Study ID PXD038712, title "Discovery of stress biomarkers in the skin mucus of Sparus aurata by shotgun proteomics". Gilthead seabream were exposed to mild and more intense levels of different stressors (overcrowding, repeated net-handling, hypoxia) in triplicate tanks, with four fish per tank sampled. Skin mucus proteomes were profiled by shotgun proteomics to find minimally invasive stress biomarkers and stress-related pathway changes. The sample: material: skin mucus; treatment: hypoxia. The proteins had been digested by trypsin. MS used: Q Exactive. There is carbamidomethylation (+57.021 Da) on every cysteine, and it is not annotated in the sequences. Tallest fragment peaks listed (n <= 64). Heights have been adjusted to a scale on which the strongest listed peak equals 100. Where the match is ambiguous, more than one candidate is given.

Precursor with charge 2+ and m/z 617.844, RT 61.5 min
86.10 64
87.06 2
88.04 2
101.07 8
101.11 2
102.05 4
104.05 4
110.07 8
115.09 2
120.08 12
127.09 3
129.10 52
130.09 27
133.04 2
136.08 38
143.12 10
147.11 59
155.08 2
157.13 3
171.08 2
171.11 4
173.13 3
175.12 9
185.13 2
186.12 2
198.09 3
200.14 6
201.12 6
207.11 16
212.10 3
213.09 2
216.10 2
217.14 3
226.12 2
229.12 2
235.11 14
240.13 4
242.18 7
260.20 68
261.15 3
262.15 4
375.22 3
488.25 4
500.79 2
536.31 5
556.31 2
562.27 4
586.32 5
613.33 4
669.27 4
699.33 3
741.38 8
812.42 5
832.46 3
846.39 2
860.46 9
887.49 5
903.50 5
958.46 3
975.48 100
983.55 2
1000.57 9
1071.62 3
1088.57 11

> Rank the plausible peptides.
YALNRIEDIK (confidence 0.99)

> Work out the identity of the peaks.
y1 = 147.11, y2 = 260.20, y3 = 375.22, y7 = 887.49, y8 = 1000.57, y8++ = 500.79, y9 = 1071.62, y9++ = 536.31, b2 = 235.11, b7 = 860.46, b8 = 975.48, b8++ = 488.25, b9 = 1088.57, y1-H2O = 129.10, y1-NH3 = 130.09, y2-H2O = 242.18, y8-NH3 = 983.55, b8-NH3 = 958.46, a2 = 207.11, a7 = 832.46, internal AL-CO = 157.13, internal AL = 185.13, internal DI-CO = 201.12, internal DI = 229.12, Imm-L/I = 86.10, Imm-N = 87.06, Imm-D = 88.04, Imm-K = 101.11, Imm-E = 102.05, Imm-Y = 136.08

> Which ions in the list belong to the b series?
b2, b7, b8 and b9.

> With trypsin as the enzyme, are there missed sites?
Cleavage did not occur after R5; the total is 1.